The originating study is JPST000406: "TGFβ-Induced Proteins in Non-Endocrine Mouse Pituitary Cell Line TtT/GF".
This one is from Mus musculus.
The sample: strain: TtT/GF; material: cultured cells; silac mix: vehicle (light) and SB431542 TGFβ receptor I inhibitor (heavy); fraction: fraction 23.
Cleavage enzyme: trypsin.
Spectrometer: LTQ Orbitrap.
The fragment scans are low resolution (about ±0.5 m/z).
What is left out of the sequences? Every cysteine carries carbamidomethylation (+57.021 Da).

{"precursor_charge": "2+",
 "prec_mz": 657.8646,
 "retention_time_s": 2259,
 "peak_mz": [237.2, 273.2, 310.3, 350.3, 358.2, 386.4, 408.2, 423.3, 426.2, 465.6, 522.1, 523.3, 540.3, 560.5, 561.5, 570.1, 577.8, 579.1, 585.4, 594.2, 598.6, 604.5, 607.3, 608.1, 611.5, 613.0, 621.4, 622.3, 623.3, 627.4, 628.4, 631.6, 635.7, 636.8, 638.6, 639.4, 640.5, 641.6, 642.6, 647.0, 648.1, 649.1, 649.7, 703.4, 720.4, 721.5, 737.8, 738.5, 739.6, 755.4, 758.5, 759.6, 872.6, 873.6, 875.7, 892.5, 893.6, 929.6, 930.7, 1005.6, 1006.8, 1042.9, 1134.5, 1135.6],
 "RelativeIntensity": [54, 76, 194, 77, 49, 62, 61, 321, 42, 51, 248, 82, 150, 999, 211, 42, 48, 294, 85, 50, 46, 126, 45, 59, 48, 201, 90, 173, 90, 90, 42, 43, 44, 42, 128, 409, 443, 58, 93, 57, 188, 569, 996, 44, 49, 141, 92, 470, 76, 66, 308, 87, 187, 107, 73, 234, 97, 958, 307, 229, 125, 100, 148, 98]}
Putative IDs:
1. TGNLGNVVHIER(+6) - 0.99
Formula: C49[13C]6H93N19O18; Error: -0.1 ppm; Cleavages seen: 9 of 11; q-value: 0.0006; Source protein: Ribosomal protein eL22-like 1 (Rpl22l1, Q9D7S7); Organism: Mus musculus; Precursor neutral mass: 1313.715 Da; Order taken from the database: T1-G2
Fragment assignments: y2 310.3, y3 423.3, y4 560.5, y6 758.5, y7 872.6, y8 929.6, y9^2 522.1, y10^2 579.1, b3 273.2, b4 386.4, b8 755.4, b9 892.5, b10 1005.6, b11 1134.5, b5-17 426.2, b6-17 540.3, b7-17 639.4, b8-17 738.5, precursor-18^2 649.1, y4 isotope 561.5, b8-17 isotope 739.6, y6 isotope 759.6, y7 isotope 873.6, b9 isotope 893.6, y8 isotope 930.7, b10 isotope 1006.8, b11 isotope 1135.6